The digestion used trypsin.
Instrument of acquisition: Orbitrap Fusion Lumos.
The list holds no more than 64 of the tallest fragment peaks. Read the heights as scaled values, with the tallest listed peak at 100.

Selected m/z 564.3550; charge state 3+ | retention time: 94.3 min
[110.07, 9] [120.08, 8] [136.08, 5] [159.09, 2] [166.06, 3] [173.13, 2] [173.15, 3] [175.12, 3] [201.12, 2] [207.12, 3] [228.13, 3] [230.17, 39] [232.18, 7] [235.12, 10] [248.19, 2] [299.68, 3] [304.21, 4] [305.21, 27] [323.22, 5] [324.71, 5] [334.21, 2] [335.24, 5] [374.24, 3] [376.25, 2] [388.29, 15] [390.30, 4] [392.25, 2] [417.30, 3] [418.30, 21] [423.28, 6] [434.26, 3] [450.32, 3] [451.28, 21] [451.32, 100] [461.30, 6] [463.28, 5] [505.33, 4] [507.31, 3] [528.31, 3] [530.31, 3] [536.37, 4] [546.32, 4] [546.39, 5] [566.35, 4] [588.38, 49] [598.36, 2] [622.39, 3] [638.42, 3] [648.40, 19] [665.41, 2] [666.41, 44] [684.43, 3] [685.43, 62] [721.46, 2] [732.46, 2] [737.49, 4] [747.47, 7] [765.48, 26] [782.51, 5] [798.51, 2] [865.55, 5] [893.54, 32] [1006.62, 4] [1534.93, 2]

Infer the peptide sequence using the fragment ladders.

The precursor at m/z 564.3550 with charge 3+ has a neutral mass of 1690.043 Da.

y ions: C-terminus first, starting mass water plus a proton (19.018):
y1 451.32: +432.30 = K(+304.21)
y2 588.38: +137.06 = H
y3 685.43: +97.05 = P
y4 798.51: +113.08 = L/I
From the last y ion to the whole peptide (MH+): 892.54 = an unresolved gap

The b ions, taken from the N-terminus, build up from a proton (1.007):
b1 418.30: +417.29 = L/I with the terminal +304.21
b3 666.41: +248.11 = a gap (could be F + T, in either order)
b4 765.48: +99.07 = V
b5 893.54: +128.06 = Q
b6 1006.62: +113.08 = L/I
Step from the final b ion to the whole peptide (MH+ - H2O): 666.42 = an unresolved gap

What the steps support is (tmtpro)-L[248.11]VQLPHK(tmtpro); they leave the rest open. Mass does not tell L from I, so L stands for either.

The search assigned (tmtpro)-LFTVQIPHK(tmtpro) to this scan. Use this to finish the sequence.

- FT: calculated 248.116, observed 248.11
Its calculated mass is 1690.043 Da, and the precursor gives 1690.043.

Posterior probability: 99%
Matched peaks: {"imm(H)": 110.07, "imm(F)": 120.08, "internal TV-CO": 173.13, "internal TV": 201.12, "internal PH-CO": 207.12, "internal VQ": 228.13, "internal PH": 235.12, "whole tag": 305.21, "a_1+": 390.30, "b_1+": 418.30, "y_1+": 451.32, "y_2+": 588.38, "a_3+": 638.42, "b_3-H2O+": 648.40, "b_3+": 666.41, "y_3+": 685.43, "a_4+": 737.49, "b_4-H2O+": 747.47, "b_4+": 765.48, "y_4+": 798.51, "a_5+": 865.55, "b_5+": 893.54, "b_6+": 1006.62}